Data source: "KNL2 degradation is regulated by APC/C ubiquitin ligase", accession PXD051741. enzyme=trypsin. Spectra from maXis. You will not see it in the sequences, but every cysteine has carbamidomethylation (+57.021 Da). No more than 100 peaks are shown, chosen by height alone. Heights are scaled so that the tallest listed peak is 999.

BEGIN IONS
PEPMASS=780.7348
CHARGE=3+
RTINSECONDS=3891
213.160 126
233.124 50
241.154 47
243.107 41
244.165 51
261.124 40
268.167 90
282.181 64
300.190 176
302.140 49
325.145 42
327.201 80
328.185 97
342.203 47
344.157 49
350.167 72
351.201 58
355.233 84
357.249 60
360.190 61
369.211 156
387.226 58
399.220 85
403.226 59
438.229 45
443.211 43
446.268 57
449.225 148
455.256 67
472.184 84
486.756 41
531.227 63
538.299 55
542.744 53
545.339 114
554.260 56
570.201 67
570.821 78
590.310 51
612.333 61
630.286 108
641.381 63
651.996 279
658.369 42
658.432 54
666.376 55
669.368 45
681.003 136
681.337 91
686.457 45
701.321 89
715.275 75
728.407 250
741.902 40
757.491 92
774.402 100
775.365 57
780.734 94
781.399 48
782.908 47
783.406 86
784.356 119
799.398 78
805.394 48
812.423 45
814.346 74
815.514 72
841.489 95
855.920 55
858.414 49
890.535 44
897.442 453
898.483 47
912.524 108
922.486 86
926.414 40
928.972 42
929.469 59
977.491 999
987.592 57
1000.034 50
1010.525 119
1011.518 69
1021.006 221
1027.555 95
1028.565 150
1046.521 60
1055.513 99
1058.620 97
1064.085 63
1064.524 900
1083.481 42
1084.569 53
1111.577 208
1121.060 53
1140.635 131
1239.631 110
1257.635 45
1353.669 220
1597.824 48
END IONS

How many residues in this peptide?
Peptide length = 21 residues.

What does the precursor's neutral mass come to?
Neutral mass: 2339.183 Da; formula: (m/z − 1.00728) × 3.

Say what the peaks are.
[(244.165, "y2"), (357.249, "y3"), (641.381, "y5"), (728.407, "y6"), (841.489, "y7"), (912.524, "y8"), (1027.555, "y9"), (1140.635, "y10"), (570.821, "y10(2+)"), (741.902, "y13(2+)"), (1597.824, "y14"), (799.398, "y14(2+)"), (928.972, "y16(2+)"), (977.491, "y17(2+)"), (1021.006, "y18(2+)"), (681.003, "y18(3+)"), (1064.524, "y19(2+)"), (1121.060, "y20(2+)"), (213.160, "b2"), (300.190, "b3"), (387.226, "b4"), (612.333, "b6"), (858.414, "b8"), (1010.525, "y9-17"), (669.368, "y12-17(2+)"), (855.920, "y15-18(2+)"), (1055.513, "y19-18(2+)"), (282.181, "b3-18"), (369.211, "b4-18"), (1083.481, "b10-18"), (780.734, "precursor(3+)"), (328.185, "internal DVI"), (399.220, "internal VIDA"), (443.211, "internal DVID"), (472.184, "internal PQMD"), (715.275, "internal PQMDQD"), (681.337, "y18(3+) M+1"), (929.469, "y16(2+) M+1")]

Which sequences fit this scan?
{"VLSSPQMDQDVIDALSFHLPK": "99%"}
Likely co-fragmented peptide: IIQFATEAAITILR [z=2] - b3 355.233, y6 686.457, y7 757.491, y10 1058.620